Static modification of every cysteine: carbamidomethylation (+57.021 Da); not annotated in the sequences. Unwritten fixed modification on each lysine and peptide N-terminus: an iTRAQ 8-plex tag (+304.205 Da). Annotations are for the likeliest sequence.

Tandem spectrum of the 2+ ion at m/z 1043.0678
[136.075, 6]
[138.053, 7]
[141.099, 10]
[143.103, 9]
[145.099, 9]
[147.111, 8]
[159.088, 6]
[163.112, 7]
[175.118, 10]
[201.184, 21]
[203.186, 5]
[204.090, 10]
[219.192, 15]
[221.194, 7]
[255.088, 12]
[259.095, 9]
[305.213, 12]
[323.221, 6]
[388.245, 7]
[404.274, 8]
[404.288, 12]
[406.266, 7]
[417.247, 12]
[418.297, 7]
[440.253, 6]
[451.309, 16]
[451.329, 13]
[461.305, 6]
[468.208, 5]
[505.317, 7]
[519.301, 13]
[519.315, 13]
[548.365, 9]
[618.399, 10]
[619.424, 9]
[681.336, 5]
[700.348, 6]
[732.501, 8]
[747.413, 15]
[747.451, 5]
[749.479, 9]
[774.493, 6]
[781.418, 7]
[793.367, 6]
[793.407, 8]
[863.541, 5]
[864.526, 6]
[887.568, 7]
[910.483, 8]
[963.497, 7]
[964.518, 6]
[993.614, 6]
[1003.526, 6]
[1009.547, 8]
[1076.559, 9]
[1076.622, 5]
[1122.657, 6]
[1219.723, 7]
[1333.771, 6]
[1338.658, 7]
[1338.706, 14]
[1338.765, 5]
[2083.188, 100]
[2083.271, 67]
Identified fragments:
m/z 175.118: y1
m/z 417.247: y3
m/z 963.497: y9
m/z 1076.559: y10
m/z 1338.706: y12
m/z 404.288: b1
m/z 519.315: b2
m/z 747.413: b4
m/z 910.483: b5
m/z 1009.547: b6
m/z 1122.657: b7
m/z 136.075: imm. Y
m/z 305.213: intact tag
Ranked matches: {"VDLDYVLGIGGFDLER": "very high, 99%"}
Formula: C88[13C]7H149N22[15N]O29 | Monoisotopic mass: 2084.1097 Da | Error: +5.5 ppm | Share of listed intensity explained: 19% | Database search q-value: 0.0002 | Neutral mass: 2084.121 Da

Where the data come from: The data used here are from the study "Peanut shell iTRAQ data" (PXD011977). Sample source (organism): Arachis hypogaea. Experimental condition: run type: fraction series; material: shell; extract: high-pH reversed-phase peptide fraction; itraq channels: mixed treatment conditions. Proteins were digested with trypsin. Measured on TripleTOF 5600.